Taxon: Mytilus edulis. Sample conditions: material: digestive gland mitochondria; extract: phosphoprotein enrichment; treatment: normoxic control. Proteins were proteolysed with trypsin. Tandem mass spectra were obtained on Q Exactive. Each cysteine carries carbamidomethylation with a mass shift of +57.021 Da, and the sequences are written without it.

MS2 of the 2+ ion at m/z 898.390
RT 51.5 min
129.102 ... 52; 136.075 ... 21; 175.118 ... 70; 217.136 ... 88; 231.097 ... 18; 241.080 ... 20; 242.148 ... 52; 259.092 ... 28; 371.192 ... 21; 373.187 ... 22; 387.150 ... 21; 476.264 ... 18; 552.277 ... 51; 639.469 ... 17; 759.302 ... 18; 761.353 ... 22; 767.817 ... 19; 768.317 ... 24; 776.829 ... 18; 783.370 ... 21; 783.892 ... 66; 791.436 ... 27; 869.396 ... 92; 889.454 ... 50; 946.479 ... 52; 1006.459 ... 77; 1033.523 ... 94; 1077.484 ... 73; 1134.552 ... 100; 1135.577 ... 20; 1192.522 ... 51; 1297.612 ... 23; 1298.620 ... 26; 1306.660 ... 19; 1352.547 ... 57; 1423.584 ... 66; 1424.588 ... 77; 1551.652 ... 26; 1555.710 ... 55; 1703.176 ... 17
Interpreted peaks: y1 +R at 175.118, y4 +YVD at 552.277, y7 +STE at 869.396, y8 +H at 1006.459, y9 +A at 1077.484, y10 +D at 1192.522, y11 +C at 1352.547, y12 +A at 1423.584, y13 +Q at 1551.652, b3 +MLQ at 373.187, y13-NH3^2 at 767.817, a2 at 217.136, internal TE at 231.097, internal LQ at 242.148, imm Y at 136.075, y13-NH3^2 isotope at 768.317, y12 isotope at 1424.588
ID: MLQACDAHSTEYVDR
Conf.: 99%
Lower-ranked matches: nothing close
Modified residues: only the fixed ones
Chemical formula: C73H114N22O27S2
Bonds covered: 9 of 14
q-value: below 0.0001
Order not shown by the fragments: M1-L2, S9-E11, Y12-D14